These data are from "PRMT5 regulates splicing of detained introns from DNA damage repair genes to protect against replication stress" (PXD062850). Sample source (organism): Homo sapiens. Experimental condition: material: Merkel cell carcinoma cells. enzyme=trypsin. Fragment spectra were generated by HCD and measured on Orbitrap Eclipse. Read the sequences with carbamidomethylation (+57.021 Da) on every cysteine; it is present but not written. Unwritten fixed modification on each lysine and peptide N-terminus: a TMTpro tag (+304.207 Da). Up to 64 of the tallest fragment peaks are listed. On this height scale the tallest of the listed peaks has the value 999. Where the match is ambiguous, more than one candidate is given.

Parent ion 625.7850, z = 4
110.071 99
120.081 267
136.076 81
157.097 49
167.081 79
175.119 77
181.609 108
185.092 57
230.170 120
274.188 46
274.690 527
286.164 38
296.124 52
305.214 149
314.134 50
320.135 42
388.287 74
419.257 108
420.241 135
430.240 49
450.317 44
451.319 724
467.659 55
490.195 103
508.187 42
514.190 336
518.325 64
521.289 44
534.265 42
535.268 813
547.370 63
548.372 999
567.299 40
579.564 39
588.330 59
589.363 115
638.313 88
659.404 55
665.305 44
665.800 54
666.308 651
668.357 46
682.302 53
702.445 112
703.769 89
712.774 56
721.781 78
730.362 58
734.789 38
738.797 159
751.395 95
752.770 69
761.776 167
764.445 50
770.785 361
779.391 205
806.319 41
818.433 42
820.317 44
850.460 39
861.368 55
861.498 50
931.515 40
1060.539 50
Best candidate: DDMIFEDCGDVPSEPK plus a calcium ion in place of two protons (+37.947 Da), site not determined, probability 0.90
Protein: Sodium/potassium-transporting ATPase subunit beta-1 (ATP1B1, P05026)
Location: 119-134
Neutral mass: 2499.111 Da
Fragment ions:
110.071 99 unassigned
120.081 267 imm(F)
136.076 81 unassigned
157.097 49 int. PS-CO
167.081 79 int. PS-H2O
175.119 77 unassigned
181.609 108 unassigned
185.092 57 int. PS
230.170 120 unassigned
274.188 46 unassigned
274.690 527 y2²⁺
286.164 38 unassigned
296.124 52 int. PSE-H2O
305.214 149 whole tag
314.134 50 int. PSE
320.135 42 unassigned
388.287 74 unassigned
419.257 108 unassigned
420.241 135 b1
430.240 49 unassigned
450.317 44 unassigned
451.319 724 y1
467.659 55 unassigned
490.195 103 unassigned
508.187 42 unassigned
514.190 336 unassigned
518.325 64 unassigned
521.289 44 unassigned
534.265 42 unassigned
535.268 813 b2
547.370 63 unassigned
548.372 999 y2
567.299 40 unassigned
579.564 39 unassigned
588.330 59 unassigned
589.363 115 unassigned
638.313 88 a3
659.404 55 y3-H2O
665.305 44 unassigned
665.800 54 y9²⁺
666.308 651 b3
668.357 46 unassigned
682.302 53 unassigned
702.445 112 unassigned
703.769 89 unassigned
712.774 56 unassigned
721.781 78 unassigned
730.362 58 unassigned
734.789 38 unassigned
738.797 159 unassigned
751.395 95 a4
752.770 69 unassigned
761.776 167 unassigned
764.445 50 y4
770.785 361 unassigned
779.391 205 b4
806.319 41 unassigned
818.433 42 unassigned
820.317 44 unassigned
850.460 39 unassigned
861.368 55 y12²⁺
861.498 50 y5
931.515 40 unassigned
1060.539 50 unassigned